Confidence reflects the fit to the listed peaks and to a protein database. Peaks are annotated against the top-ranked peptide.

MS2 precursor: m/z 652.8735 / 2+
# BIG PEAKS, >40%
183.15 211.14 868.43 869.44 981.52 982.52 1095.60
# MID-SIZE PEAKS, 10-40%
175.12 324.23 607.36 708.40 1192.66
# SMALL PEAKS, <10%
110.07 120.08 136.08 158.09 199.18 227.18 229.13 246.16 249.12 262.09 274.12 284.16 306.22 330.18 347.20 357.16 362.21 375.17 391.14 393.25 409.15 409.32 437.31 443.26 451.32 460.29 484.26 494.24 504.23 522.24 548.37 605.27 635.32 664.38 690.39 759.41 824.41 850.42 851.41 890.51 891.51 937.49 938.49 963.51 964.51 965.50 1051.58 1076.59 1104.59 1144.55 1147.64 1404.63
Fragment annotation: 175.12 [y1], 246.16 [y2], 347.20 [y3], 460.29 [y4], 607.36 [y5], 708.40 [y6], 868.43 [y7], 981.52 [y8], 211.14 [b2], 324.23 [b3], 437.31 [b4], 158.09 [y1-NH3], 229.13 [y2-NH3], 330.18 [y3-NH3], 443.26 [y4-NH3], 690.39 [y6-H2O], 850.42 [y7-H2O], 851.41 [y7-NH3], 963.51 [y8-H2O], 1076.59 [y9-H2O], 306.22 [b3-H2O], 183.15 [a2], 409.32 [a4], 199.18 [internal IL-CO], 227.18 [internal IL], 249.12 [internal TF], 262.09 [internal C(cam)T], 274.12 [internal LC(cam)], 357.16 [internal LC(cam)T-H2O], 362.21 [internal TFL], 375.17 [internal LC(cam)T], 391.14 [internal C(cam)TF-H2O], 409.15 [internal C(cam)TF], 484.26 [internal PILC(cam)], 522.24 [internal LC(cam)TF], 120.08 [F immonium]
Proposed sequence: IPILC(cam)TFLTAR
Est. probability: 0.99
Modifications: carbamidomethylation on C5; Monoisotopic mass: 1303.7322 Da; Precursor error: +0.2 ppm; Intensity explained: 56%; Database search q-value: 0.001; From protein: Neurochondrin (Ncdn, O35095); Species: Rattus norvegicus; Neutral mass: 1303.732 Da

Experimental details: The specimen is from Rattus norvegicus. Sample conditions: material: hippocampus; time: young adult (8 weeks old at start); tmt mix: ethanol gavage and water gavage rats; fraction: 24. Proteins were proteolysed with trypsin. MS instrument: Q Exactive HF.